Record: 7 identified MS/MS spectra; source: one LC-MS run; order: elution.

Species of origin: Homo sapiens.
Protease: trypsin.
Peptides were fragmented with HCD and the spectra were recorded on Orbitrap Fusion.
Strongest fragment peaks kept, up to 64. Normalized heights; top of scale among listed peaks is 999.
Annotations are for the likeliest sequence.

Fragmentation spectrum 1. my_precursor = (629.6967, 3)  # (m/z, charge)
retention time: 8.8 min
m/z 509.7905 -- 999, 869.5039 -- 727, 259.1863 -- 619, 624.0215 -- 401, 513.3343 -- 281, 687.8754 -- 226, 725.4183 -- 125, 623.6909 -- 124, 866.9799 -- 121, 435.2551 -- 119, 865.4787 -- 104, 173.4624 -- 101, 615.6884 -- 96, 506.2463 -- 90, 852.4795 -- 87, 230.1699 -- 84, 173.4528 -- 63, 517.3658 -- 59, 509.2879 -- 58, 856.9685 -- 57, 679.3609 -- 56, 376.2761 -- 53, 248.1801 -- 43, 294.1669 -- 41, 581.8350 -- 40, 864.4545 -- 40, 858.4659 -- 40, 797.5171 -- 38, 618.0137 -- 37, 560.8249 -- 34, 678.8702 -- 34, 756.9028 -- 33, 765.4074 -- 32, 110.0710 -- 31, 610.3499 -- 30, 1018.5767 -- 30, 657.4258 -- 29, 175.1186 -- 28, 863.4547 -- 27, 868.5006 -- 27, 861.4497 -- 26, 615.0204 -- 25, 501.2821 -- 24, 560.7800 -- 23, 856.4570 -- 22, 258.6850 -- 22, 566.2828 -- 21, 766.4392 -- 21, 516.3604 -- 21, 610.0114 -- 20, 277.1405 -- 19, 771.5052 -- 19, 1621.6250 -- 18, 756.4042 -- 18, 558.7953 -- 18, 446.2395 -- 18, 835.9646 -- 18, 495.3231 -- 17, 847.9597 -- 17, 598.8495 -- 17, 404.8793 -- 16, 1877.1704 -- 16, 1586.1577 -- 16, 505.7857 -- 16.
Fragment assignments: 376.28 [y1+ +K(tmt)]; 513.33 [y2+ +H]; 725.42 [y4+ +PD]; 1018.58 [y6+ +HR]; 509.79 [y6++]; 657.43 [b4+]; 869.50 [b6+ +PD]; 435.26 [b6++]; 581.84 [b8++ +HR]; 687.88 [b10++ +PD]; 756.40 [b11++ +H]; 495.32 [y2-H2O+]; 610.35 [y3-H2O+]; 501.28 [y6-NH3++]; 558.80 [y7-NH3++]; 852.48 [b6-NH3+]; 678.87 [b10-H2O++]; 679.36 [b10-NH3++]; 623.69 [p-H2O+++]; 624.02 [p-NH3+++]; 294.17 [internal HR]; 506.25 [internal RPDH]; 110.07 [imm H]; 230.17 [tag ion]; 756.90 [b11++ 13C]
Match: (tmt)-TGLRPDHRPDHK(tmt), high, 90%

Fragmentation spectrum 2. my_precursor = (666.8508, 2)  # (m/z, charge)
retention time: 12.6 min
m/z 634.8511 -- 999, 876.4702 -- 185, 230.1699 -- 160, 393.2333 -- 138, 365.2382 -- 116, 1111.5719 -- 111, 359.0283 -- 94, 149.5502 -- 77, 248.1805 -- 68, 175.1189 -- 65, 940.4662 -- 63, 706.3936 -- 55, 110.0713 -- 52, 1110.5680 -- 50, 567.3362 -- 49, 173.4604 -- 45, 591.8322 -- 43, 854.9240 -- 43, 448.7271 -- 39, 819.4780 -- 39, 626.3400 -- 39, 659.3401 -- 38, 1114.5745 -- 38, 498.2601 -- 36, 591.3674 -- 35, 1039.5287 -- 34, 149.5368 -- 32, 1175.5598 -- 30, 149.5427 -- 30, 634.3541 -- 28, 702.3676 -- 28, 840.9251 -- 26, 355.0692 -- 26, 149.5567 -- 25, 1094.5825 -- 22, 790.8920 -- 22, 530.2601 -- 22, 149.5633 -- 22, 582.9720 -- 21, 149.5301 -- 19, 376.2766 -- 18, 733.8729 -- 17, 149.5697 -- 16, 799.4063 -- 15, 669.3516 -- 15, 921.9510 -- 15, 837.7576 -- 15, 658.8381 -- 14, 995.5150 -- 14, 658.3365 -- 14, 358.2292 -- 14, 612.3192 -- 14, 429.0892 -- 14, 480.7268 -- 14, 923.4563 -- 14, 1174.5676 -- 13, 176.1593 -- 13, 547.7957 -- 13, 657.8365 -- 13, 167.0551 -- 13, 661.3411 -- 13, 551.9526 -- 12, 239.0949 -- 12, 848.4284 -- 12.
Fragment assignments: 175.12 [y1+ +R]; 567.34 [y5+]; 940.47 [y8+ +PM(ox)E]; 393.23 [b1+ +(tmt)-Y]; 480.73 [b6++]; 530.26 [b7++ +V]; 876.47 [y8-CH4SO+]; 702.37 [b4-CH4SO+]; 995.52 [b7-CH4SO+]; 1094.58 [b8-CH4SO+]; 365.24 [a1+]; 634.85 [p-CH4SO++]; 658.34 [p-NH3++]; 110.07 [imm H]; 230.17 [tag ion]; 658.84 [p-NH3++ 13C]
Match: (tmt)-YPM(ox)EHGVVR, very high, 98%

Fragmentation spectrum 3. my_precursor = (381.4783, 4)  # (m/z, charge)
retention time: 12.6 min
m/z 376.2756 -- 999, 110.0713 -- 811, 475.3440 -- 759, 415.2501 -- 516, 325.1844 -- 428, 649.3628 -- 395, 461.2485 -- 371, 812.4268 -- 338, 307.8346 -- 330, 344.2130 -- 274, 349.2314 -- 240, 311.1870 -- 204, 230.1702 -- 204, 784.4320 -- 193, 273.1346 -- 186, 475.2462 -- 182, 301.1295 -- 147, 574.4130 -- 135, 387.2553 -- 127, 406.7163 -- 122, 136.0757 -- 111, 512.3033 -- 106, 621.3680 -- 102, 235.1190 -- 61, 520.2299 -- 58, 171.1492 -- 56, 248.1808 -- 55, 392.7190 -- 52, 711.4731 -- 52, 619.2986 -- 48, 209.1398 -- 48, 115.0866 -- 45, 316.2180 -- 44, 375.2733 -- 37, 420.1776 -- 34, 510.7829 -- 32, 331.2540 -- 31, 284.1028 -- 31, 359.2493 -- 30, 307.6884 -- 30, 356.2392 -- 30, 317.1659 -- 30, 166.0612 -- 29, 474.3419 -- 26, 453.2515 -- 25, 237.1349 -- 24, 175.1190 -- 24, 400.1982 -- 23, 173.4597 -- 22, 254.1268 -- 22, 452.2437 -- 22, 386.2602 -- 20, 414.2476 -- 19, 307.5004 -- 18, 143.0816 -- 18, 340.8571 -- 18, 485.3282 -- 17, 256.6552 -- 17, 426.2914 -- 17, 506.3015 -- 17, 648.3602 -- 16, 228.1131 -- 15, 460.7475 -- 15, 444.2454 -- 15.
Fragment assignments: 376.28 [y1+ +K(tmt)]; 475.34 [y2+ +V]; 574.41 [y3+ +V]; 711.47 [y4+ +H]; 356.24 [y4++]; 506.30 [y6++ +HY]; 344.21 [b1+ +(tmt)-N]; 415.25 [b2+ +A]; 512.30 [b3+ +P]; 649.36 [b4+ +H]; 325.18 [b4++]; 812.43 [b5+ +Y]; 406.72 [b5++]; 475.25 [b6++ +H]; 317.17 [b6+++]; 359.25 [y1-NH3+]; 316.22 [a1+]; 387.26 [a2+]; 621.37 [a4+]; 784.43 [a5+]; 209.14 [internal HV-CO]; 235.12 [internal PH]; 237.13 [internal HV]; 273.13 [internal HY-CO]; 301.13 [internal HY]; 400.20 [internal YHV]; 110.07 [imm H]; 136.08 [imm Y]; 230.17 [tag ion]
Match: (tmt)-NAPHYHVVK(tmt), very high, 99%

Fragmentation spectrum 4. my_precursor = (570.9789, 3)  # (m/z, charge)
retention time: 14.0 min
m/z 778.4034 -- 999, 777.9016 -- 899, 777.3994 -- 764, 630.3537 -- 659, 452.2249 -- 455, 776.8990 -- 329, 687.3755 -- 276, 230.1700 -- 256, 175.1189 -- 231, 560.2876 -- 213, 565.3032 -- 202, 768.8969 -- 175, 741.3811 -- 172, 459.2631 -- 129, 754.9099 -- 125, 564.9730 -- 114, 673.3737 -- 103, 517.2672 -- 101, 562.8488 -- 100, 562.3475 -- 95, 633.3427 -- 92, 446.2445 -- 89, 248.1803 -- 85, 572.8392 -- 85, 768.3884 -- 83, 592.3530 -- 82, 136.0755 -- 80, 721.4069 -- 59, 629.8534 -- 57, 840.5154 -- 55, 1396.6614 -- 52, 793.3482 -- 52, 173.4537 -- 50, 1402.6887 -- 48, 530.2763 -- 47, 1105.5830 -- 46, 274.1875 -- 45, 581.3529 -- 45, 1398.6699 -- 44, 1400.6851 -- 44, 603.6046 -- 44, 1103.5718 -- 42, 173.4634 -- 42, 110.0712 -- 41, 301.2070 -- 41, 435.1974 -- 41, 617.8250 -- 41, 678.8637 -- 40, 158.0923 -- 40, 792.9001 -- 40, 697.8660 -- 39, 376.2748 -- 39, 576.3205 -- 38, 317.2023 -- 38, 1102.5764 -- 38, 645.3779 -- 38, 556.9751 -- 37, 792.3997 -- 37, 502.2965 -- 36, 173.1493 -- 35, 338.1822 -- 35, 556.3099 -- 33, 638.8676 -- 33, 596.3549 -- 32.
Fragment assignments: 175.12 [y1+ +R]; 338.18 [y2+ +Y]; 452.22 [y3+ +N]; 576.32 [y7++]; 633.34 [y8++ +N]; 697.87 [y9++ +E]; 317.20 [b1+ +(tmt)-S]; 446.24 [b2+ +E]; 560.29 [b3+ +N]; 673.37 [b4+ +I]; 572.84 [b6++ +NK(tmt)]; 630.35 [b7++ +D]; 687.38 [b8++ +N]; 158.09 [y1-NH3+]; 435.20 [y3-NH3+]; 678.86 [b8-NH3++]; 645.38 [a4+]; 564.97 [p-H2O+++]; 565.30 [p-NH3+++]; 136.08 [imm Y]; 230.17 [tag ion]
Match: (tmt)-SENINK(tmt)DNYR, very high, 99%

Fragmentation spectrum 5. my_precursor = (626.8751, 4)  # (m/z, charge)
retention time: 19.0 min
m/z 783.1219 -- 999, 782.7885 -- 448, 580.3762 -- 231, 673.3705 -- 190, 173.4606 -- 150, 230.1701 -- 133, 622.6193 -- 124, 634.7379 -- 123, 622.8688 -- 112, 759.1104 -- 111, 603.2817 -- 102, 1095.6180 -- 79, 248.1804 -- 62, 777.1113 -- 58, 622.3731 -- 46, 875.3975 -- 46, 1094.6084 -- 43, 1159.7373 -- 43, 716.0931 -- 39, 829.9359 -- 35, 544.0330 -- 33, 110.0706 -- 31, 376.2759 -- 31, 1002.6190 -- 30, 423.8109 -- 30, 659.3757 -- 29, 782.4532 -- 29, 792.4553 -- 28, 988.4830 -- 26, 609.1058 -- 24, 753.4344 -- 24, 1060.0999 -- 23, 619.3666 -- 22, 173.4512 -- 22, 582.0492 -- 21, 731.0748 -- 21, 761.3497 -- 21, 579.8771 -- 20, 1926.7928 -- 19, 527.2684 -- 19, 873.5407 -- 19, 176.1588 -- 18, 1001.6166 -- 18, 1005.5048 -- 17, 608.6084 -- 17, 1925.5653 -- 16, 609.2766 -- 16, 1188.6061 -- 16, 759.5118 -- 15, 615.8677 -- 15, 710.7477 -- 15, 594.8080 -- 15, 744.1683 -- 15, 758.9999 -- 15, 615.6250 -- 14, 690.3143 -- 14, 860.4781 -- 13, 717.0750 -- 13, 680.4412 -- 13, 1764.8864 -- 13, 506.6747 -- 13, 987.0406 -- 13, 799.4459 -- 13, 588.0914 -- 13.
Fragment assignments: 376.28 [y1+ +K(tmt)]; 423.81 [y3++ +LK(tmt)]; 1159.74 [y6+ +PSE]; 580.38 [y6++]; 759.00 [y7++ +K(tmt)]; 544.03 [y8+++ +L]; 582.05 [y9+++ +N]; 634.74 [y11+++ +SA]; 716.09 [y13+++ +ED]; 603.28 [b3+ +(tmt)-EED]; 690.31 [b4+ +S]; 761.35 [b5+ +A]; 875.40 [b6+ +N]; 988.48 [b7+ +L]; 673.37 [b8++ +K(tmt)]; 829.94 [b11++ +PSE]; 622.37 [p-H2O++++]; 622.62 [p-NH3++++]; 230.17 [tag ion]; 622.87 [p-NH3++++ 13C]
Match: (tmt)-EEDSANLK(tmt)PSELK(tmt)K(tmt), very high, 99%

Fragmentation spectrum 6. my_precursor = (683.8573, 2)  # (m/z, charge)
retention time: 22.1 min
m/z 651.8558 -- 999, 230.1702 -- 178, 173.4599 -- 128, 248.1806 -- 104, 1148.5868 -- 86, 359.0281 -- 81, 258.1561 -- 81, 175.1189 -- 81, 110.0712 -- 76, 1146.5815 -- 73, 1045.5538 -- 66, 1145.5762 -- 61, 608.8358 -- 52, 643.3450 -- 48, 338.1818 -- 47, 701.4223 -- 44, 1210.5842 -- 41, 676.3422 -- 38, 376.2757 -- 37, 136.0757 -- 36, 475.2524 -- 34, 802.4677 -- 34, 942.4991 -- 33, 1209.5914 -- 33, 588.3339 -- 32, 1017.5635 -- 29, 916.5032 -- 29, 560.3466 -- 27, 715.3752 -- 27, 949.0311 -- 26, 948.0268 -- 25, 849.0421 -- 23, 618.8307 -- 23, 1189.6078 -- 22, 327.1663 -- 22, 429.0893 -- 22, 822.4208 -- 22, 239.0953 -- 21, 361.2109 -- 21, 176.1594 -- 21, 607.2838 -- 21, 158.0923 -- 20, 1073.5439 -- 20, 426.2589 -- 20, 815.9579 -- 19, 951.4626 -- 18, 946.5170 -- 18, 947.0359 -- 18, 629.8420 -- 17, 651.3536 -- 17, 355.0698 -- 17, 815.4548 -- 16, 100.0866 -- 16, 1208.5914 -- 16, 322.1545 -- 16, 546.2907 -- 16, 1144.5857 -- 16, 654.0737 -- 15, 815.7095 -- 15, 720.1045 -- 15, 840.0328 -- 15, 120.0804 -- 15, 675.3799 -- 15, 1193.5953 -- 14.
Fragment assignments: 175.12 [y1+ +R]; 322.15 [y2+ +M(ox)]; 361.21 [b1+ +(tmt)-M]; 475.25 [b2+ +N]; 588.33 [b3+ +I]; 701.42 [b4+ +L]; 802.47 [b5+ +T]; 916.50 [b6+ +N]; 1045.55 [b7+ +E]; 158.09 [y1-NH3+]; 258.16 [y2-CH4SO+]; 715.38 [y6-CH4SO+]; 942.50 [y8-CH4SO+]; 560.35 [a3+]; 1017.56 [a7+]; 651.86 [p-CH4SO++]; 230.17 [tag ion]
Match: (tmt)-MNILTNEM(ox)R, high, 90%

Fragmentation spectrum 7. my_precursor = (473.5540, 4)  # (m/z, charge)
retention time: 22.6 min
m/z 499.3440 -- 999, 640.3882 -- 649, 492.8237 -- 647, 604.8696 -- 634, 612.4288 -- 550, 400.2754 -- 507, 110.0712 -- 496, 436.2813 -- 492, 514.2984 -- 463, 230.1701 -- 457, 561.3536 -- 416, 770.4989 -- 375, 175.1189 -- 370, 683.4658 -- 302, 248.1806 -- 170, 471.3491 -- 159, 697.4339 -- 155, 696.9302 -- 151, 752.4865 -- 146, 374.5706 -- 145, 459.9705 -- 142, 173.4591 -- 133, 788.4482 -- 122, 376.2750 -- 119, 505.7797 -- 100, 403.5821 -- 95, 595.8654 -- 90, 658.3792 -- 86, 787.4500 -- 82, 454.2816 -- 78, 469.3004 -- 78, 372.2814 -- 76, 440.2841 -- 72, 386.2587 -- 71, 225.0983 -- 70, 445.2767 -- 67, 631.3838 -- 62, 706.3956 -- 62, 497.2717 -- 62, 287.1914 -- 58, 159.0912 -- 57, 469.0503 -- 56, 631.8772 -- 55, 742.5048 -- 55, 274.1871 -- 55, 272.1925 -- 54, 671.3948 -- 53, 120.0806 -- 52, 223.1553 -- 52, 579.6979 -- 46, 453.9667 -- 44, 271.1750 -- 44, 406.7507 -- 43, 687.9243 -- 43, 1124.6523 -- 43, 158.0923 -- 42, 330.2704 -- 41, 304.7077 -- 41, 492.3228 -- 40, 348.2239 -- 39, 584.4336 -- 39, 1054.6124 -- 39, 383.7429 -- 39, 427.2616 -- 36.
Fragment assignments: 175.12 [y1+ +R]; 514.30 [y4+ +PLE]; 436.28 [y5++ +K(tmt)]; 492.82 [y6++ +L]; 561.35 [y7++ +H]; 374.57 [y7+++]; 604.87 [y8++ +S]; 403.58 [y8+++]; 640.39 [y9++ +A]; 427.26 [y9+++]; 696.93 [y10++ +L]; 287.19 [b1+ +(tmt)-G]; 400.28 [b2+ +I]; 499.34 [b3+ +V]; 612.43 [b4+ +L]; 683.47 [b5+ +A]; 770.50 [b6+ +S]; 454.28 [b7++ +H]; 459.97 [b9+++ +LK(tmt)]; 492.32 [b10+++ +P]; 158.09 [y1-NH3+]; 497.27 [y4-NH3+]; 595.87 [y8-H2O++]; 631.38 [y9-H2O++]; 631.88 [y9-NH3++]; 687.92 [y10-H2O++]; 752.49 [b6-H2O+]; 445.28 [b7-H2O++]; 372.28 [a2+]; 471.35 [a3+]; 584.43 [a4+]; 742.50 [a6+]; 469.05 [p-H2O++++]; 469.30 [p-NH3++++]; 225.10 [internal SH]; 110.07 [imm H]; 230.17 [tag ion]; 697.43 [y10++ 13C]
Match: (tmt)-GIVLASHLK(tmt)PLER, very high, 99%